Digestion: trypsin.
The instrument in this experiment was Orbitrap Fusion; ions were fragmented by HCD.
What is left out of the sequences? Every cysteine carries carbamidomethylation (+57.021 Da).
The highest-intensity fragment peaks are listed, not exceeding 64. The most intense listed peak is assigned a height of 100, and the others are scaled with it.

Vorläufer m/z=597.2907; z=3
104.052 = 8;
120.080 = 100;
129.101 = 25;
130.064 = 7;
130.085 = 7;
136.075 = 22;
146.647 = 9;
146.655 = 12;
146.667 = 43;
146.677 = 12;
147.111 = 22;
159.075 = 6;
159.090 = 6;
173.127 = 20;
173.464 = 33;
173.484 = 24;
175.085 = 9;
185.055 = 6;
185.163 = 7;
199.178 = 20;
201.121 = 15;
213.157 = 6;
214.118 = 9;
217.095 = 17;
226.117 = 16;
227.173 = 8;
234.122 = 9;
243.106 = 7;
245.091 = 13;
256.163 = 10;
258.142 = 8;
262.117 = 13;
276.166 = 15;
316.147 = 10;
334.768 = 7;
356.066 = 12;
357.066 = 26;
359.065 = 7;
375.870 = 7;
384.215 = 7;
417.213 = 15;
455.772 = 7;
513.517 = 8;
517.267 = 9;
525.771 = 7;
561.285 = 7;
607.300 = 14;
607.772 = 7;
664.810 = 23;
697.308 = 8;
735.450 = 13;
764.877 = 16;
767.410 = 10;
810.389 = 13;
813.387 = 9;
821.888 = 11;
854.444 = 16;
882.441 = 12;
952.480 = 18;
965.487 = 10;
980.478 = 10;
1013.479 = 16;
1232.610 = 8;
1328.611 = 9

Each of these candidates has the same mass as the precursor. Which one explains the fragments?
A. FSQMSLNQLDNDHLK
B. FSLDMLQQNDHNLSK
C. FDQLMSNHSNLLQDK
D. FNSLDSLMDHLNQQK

Answer: D (FNSLDSLMDHLNQQK). Count the b and y ions that match: 3 for A, 2 for B, 3 for C and 12 for D.

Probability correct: 0.99
Identified fragments:
  104.052 imm(M)
  120.080 imm(F)
  129.101 y1-H2O
  130.085 y1-NH3
  147.111 y1
  234.122 a2
  245.091 b2-NH3
  258.142 y2-NH3
  262.117 b2
  316.147 internal-SLD
  384.215 y6 2+
  517.267 y4
  607.300 y10 2+
  664.810 y11 2+
  764.877 y13 2+
  767.410 y6
  813.387 b14-H2O 2+
  821.888 y14 2+
  882.441 y7
  1013.479 y8
  1328.611 y11